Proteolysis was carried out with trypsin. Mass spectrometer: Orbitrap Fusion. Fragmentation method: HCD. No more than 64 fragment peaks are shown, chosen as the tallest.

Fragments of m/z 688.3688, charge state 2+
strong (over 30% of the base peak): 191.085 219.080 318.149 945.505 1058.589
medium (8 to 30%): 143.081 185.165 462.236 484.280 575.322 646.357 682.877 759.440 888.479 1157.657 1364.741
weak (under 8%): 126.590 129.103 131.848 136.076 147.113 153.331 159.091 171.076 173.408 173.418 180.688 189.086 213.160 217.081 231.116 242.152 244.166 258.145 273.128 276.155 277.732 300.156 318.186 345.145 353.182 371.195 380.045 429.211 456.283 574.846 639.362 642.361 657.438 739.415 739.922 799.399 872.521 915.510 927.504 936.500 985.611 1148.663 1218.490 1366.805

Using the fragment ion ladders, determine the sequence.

The precursor appears at m/z 688.3688 with charge 2+; its neutral mass is 1374.723 Da.

Stepping through the y ions from the C-terminus, beginning from water plus a proton (19.018):
y1 147.113: +128.095 = K
y2 276.155: +129.042 = E
y3 462.236: +186.081 = W
y4 575.322: +113.086 = L/I
y5 646.357: +71.035 = A
y6 759.440: +113.083 = L/I
y7 888.479: +129.039 = E
y8 945.505: +57.026 = G
y9 1058.589: +113.084 = L/I
y10 1157.657: +99.068 = V
Gap between the last y ion and the whole peptide (MH+): 218.07 = perhaps A + M(+15.99), or M + S (order unknown)

b-ion series, N-terminus onward, starting at 1.007 (a proton):
b2 219.080: +218.073 = perhaps A + M(+15.99), or M + S (order unknown)
b3 318.149: +99.069 = V

Partial sequence: <218.073>VLGELALWEK. Mass does not tell L from I, so L stands for either.

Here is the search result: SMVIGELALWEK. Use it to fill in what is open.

SM weighs 218.073, for the gap of 218.073.
The peptide's calculated mass is 1374.722 Da.

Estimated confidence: secure, 99%
Fragment matches: 129.103: y1-H2O | 147.113: y1 | 159.091: imm W | 185.165: internal VI-CO | 191.085: a2 | 213.160: internal VI | 219.080: b2 | 231.116: internal MV | 258.145: y2-H2O | 276.155: y2 | 300.156: internal IGE | 318.149: b3 | 371.195: internal GELA | 429.211: internal LWE | 462.236: y3 | 575.322: y4 | 646.357: y5 | 759.440: y6 | 888.479: y7 | 945.505: y8 | 1058.589: y9 | 1157.657: y10